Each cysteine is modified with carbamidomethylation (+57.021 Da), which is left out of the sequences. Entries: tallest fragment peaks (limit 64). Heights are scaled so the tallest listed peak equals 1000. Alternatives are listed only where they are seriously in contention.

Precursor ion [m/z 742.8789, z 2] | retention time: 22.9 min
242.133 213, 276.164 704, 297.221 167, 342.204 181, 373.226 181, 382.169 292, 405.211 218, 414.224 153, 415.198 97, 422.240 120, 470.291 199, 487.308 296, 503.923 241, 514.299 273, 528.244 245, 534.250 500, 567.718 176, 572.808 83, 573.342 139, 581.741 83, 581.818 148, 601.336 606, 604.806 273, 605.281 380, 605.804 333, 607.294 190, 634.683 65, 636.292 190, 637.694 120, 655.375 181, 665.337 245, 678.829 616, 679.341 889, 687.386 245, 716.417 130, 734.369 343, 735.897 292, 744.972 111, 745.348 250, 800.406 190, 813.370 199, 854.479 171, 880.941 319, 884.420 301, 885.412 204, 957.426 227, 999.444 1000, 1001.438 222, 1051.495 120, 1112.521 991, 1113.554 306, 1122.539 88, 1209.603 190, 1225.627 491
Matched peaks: b2-H2O 242.133, y2 276.164, internal-LID 342.204, b3 373.226, y3 405.211, y4 534.250, a5 573.342, b5 601.336, y11-NH3²⁺ 604.806, y5 605.281, y12²⁺ 678.829, p-NH3²⁺ 734.369, y7 813.370, y8 884.420, y9 999.444, y10 1112.521, b11 1209.603, y11 1225.627
Top hit: KMLIDAAHAEETR (99%)
Modifications: none
Chemical formula: C62H105N19O21S
Precursor error: -1.4 ppm
Bond coverage: 10 of 12
Protein: Ribonuclease E (rne, A0A0H3CAR6)
Protein positions: 4-16
Neutral mass: 1483.743 Da

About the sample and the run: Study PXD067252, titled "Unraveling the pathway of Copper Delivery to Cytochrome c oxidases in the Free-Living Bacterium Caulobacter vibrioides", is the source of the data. Derived from Caulobacter vibrioides NA1000. Proteins were subjected to digestion with trypsin. MS/MS acquired on timsTOF Pro.